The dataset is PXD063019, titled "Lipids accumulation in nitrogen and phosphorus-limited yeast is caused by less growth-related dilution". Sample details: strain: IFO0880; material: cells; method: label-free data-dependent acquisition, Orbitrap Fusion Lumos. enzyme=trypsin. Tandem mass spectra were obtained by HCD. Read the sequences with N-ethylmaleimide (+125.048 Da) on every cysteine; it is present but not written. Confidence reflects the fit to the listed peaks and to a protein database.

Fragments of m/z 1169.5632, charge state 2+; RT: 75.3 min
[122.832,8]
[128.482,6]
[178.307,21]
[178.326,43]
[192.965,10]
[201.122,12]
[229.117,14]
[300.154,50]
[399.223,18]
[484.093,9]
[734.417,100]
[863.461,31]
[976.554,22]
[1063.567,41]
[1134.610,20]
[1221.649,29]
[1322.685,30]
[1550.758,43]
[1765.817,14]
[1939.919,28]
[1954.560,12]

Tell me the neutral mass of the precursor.
Neutral mass = 2 × (m/z − 1.00728) = 2337.112 Da.

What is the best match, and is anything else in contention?
DIAVSSGSACTSASLEPSYVLR (firm)

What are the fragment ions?
m/z 734.417: y6
m/z 300.154: b3
m/z 1550.758: y13
m/z 1063.567: y9
m/z 863.461: y7
m/z 1322.685: y12
m/z 1221.649: y11
m/z 1939.919: y18
m/z 976.554: y8
m/z 1134.610: y10
m/z 399.223: b4
m/z 1765.817: y16
m/z 229.117: b2
m/z 201.122: a2